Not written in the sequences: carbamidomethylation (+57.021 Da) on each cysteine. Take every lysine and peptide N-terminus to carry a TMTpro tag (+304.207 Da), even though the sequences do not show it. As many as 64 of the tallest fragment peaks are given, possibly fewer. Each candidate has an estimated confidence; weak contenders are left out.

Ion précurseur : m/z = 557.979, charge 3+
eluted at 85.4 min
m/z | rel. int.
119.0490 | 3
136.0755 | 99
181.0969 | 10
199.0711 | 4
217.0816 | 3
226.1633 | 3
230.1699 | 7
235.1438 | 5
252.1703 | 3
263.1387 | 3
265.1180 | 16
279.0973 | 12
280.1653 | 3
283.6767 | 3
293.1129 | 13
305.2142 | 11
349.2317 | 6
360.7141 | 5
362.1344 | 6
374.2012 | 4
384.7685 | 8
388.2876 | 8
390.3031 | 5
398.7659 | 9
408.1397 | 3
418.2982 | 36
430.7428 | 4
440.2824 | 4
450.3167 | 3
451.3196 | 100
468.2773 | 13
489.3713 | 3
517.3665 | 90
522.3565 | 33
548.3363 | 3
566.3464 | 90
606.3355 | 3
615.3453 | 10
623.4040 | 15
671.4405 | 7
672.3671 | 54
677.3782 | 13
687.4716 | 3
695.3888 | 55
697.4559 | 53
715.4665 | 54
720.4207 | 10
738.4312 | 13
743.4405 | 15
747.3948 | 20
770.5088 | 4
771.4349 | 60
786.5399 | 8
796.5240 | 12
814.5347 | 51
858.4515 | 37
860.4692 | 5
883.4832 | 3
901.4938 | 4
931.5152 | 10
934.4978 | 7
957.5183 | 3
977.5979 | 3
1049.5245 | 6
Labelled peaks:
y1: 451.3196
y1++: 226.1633
y2: 522.3565
y3: 623.4040
y4: 738.4312
y5: 901.4938
b1: 468.2773
b2: 615.3453
b3: 672.3671
b4: 771.4349
b5: 934.4978
b6: 1049.5245
y4-H2O: 720.4207
y4-H2O++: 360.7141
y5-H2O: 883.4832
a1: 440.2824
a4: 743.4405
imm(Y): 136.0755
intact tag: 305.2142
Peptide: YFGVYDTAK (prob. 0.99)
PTMs: only the fixed ones; Molecular formula: C67[13C]14H120N12[15N]4O21; Bonds covered: 8 of 8; Observed mass: 1670.915 Da; Order not fixed by the main ion series: none

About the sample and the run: Species of origin: Homo sapiens. Conditions of this sample: strain: GSC456; material: glioblastoma stem cells; health: glioblastoma; fraction: 04. The sample was digested using trypsin. Acquired on Orbitrap Fusion Lumos with HCD.